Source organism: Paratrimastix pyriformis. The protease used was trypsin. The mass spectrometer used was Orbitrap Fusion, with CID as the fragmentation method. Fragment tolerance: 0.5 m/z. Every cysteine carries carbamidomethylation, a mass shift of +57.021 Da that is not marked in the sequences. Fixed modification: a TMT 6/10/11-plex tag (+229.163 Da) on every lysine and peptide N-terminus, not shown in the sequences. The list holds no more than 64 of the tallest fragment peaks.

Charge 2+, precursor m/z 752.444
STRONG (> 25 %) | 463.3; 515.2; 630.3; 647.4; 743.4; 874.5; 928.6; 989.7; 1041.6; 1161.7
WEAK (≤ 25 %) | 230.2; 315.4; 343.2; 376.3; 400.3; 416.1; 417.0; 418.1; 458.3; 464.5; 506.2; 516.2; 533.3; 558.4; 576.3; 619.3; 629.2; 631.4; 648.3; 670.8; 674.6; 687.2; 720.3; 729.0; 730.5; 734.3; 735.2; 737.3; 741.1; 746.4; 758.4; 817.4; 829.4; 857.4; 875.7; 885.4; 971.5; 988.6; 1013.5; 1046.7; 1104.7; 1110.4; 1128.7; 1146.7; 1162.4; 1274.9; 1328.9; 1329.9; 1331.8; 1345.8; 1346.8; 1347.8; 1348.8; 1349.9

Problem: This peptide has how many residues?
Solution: It has 11 residues.

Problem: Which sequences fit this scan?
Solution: IGDDGAVAISK, very strong, 99%

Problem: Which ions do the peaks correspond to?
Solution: b1 = 343.2, y1 = 376.3, b2 = 400.3, y2 = 463.3, b3 = 515.2, b3 M+1 = 516.2, y3-H2O = 558.4, y3 = 576.3, b4 = 630.3, b4 M+1 = 631.4, y4 = 647.4, y4 M+1 = 648.3, b5 = 687.2, precursor-H2O++ = 743.4, y5 = 746.4, b6 = 758.4, y6 = 817.4, a7 = 829.4, b7 = 857.4, y7 = 874.5, y7 M+1 = 875.7, b8 = 928.6, y8-H2O = 971.5, y8 = 989.7, a9 = 1013.5, b9 = 1041.6, y9 = 1104.7, b10 = 1128.7, y10 = 1161.7

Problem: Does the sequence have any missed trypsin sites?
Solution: No missed cleavages.

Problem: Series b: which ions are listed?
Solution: b1, b2, b3, b4, b5, b6, b7, b8, b9 and b10.